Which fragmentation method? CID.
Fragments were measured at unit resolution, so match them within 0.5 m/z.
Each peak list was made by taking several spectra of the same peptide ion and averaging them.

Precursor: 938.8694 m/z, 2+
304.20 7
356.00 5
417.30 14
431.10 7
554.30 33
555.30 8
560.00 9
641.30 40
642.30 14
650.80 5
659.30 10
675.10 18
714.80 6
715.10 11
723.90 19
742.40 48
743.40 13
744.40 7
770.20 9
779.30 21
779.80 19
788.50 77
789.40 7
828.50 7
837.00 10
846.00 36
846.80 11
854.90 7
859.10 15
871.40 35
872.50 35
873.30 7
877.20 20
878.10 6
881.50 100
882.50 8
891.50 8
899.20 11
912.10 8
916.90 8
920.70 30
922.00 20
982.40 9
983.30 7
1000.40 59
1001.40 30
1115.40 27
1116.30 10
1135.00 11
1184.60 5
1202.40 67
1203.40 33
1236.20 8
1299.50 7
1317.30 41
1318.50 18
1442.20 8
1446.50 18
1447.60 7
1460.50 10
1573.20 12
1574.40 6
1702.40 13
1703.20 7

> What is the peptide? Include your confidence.
DADEEDSDEETSHLER, 0.99

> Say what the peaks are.
304.20 y(2)
417.30 y(3)
431.10 b(4)
554.30 y(4)
555.30 y(4) M+1
560.00 b(5)
641.30 y(5)
642.30 y(5) M+1
659.30 y(11)(2+)
675.10 b(6)
714.80 y(12)-18(2+)
723.90 y(12)(2+)
742.40 y(6)
743.40 y(6) M+1
779.30 y(13)-18(2+)
788.50 y(13)(2+)
837.00 y(14)-18(2+)
846.00 y(14)(2+)
859.10 b(8)-18
871.40 y(7)
872.50 y(15)-18(2+)
877.20 b(8)
878.10 b(8) M+1
881.50 y(15)(2+)
982.40 y(8)-18
1000.40 y(8)
1001.40 y(8) M+1
1115.40 y(9)
1116.30 y(9) M+1
1184.60 y(10)-18
1202.40 y(10)
1203.40 y(10) M+1
1236.20 b(11)
1299.50 y(11)-18
1317.30 y(11)
1318.50 y(11) M+1
1446.50 y(12)
1447.60 y(12) M+1
1460.50 b(13)

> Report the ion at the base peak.
The peak at m/z 881.50 belongs to y(15)(2+), i.e. the last 15 residues (ADEEDSDEETSHLER), charge 2+.

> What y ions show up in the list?
y2, y3, y4, y5, y6, y7, y8, y9, y10, y11, y12, y13, y14 and y15.

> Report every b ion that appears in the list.
b4, b5, b6, b8, b11 and b13.